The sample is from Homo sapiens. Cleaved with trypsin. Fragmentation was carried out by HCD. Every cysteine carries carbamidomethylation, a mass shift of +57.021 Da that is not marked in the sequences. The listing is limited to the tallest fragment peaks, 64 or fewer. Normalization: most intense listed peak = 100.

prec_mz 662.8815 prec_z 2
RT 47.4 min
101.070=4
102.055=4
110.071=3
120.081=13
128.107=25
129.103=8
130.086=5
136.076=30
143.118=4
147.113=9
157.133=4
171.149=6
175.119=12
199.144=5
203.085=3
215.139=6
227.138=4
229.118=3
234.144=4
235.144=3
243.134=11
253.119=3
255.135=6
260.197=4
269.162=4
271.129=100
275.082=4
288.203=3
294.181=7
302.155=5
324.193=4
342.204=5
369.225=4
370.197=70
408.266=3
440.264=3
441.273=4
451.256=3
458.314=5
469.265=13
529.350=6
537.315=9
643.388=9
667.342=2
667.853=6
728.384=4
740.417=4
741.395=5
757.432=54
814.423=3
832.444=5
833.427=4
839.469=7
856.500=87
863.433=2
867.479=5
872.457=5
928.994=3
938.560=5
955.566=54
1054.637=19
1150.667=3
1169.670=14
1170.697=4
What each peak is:
- 128.107: a1
- 171.149: internal VV-CO
- 175.119: y1
- 199.144: internal VV
- 243.134: a2
- 253.119: b2-H2O
- 271.129: b2
- 288.203: y2
- 342.204: a3
- 370.197: b3
- 441.273: a4
- 451.256: b4-H2O
- 458.314: y4
- 469.265: b4
- 529.350: y5
- 643.388: y6
- 757.432: y7
- 839.469: y8-NH3
- 856.500: y8
- 955.566: y9
- 1054.637: y10
- 1169.670: y11
Putative peptide: [Acetyl]-IDVVVNNAGILR (almost certain)
Molecular formula: C58H101N17O18
Precursor mass error: -2.0 ppm
Source protein: Peroxisomal multifunctional enzyme type 2 (HSD17B4, P51659)
Protein's organism: Homo sapiens
Stretches of unproven order: G9-I10